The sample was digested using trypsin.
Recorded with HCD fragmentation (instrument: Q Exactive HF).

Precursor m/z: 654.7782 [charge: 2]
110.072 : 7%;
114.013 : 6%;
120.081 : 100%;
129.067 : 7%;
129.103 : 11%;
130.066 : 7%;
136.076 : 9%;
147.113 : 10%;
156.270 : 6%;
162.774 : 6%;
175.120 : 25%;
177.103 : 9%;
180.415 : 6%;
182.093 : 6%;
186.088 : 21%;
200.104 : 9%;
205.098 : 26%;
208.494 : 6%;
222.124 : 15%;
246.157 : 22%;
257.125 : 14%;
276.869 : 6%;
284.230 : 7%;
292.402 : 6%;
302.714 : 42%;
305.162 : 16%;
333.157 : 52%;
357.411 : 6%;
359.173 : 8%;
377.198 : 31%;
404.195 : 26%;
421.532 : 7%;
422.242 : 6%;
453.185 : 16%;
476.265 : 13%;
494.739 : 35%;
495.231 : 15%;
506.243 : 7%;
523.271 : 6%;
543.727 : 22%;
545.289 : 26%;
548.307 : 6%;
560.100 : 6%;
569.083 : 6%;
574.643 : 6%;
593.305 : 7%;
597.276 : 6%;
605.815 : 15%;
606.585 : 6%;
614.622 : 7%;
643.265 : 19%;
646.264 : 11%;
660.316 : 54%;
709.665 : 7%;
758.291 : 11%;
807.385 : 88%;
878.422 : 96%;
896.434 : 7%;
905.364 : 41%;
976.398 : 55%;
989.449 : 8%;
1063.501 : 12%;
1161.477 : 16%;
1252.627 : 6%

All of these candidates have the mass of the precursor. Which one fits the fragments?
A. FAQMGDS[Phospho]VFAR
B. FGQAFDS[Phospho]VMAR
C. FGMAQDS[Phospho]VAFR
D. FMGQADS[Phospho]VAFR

Choose B, FGQAFDS[Phospho]VMAR.

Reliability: 99%
Identified fragments: imm(F) at 120.08, y8-H3PO4 at 878.42, y7-H3PO4 at 807.39, y8 at 976.40, y6-H3PO4 at 660.32, b3 at 333.16, y7 at 905.36, y3 at 377.20, y5-H3PO4 at 545.29, b4 at 404.20, b2 at 205.10, y1 at 175.12, y9-H2O++ at 543.73, y2 at 246.16, int GQ at 186.09, y5 at 643.27, y10 at 1161.48, a3 at 305.16, y7++ at 453.19, int GQA at 257.13, y4 at 476.27, y10-H3PO4 at 1063.50, y6 at 758.29, precursor-NH3++ at 646.26, a2 at 177.10, int QA at 200.10